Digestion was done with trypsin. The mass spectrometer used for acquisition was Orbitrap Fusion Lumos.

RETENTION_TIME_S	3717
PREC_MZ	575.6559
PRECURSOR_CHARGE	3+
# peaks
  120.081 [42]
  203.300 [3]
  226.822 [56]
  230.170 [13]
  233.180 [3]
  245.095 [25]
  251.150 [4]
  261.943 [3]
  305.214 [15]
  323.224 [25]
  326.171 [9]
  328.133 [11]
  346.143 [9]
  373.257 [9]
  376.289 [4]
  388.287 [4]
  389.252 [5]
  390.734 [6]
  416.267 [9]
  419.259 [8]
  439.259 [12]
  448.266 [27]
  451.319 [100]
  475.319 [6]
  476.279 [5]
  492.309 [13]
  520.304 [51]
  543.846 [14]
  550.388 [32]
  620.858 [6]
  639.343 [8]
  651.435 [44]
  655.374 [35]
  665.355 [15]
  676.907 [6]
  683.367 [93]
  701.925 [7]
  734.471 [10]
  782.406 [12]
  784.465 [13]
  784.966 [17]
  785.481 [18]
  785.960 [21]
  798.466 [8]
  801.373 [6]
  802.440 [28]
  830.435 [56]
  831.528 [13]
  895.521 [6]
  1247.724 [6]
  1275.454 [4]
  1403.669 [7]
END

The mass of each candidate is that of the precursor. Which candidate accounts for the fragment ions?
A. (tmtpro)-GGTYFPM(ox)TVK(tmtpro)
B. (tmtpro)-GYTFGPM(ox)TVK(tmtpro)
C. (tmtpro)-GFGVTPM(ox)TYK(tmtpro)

Candidate A: (tmtpro)-GGTYFPM(ox)TVK(tmtpro). A count of matched b and y ions gives 10 for A, 7 for B and 1 for C.

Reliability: 99%
Fragment assignments:
ion	m/z
y1	451.319
b4	683.367
b5	830.435
b3	520.304
y3	651.435
imm. F	120.081
a4	655.374
y2	550.388
a5	802.440
y5++	448.266
int. PM(ox)	245.095
b4-H2O	665.355
tag ion	305.214
y5-CH4SO	831.528
a3	492.309
y5-H2O++	439.259
int. PM(ox)T-H2O	328.133
y4-CH4SO	734.471
int. PM(ox)T	346.143
y5-CH4SO++	416.267
b2	419.259
y4	798.466
y4-H2O++	390.734
y5	895.521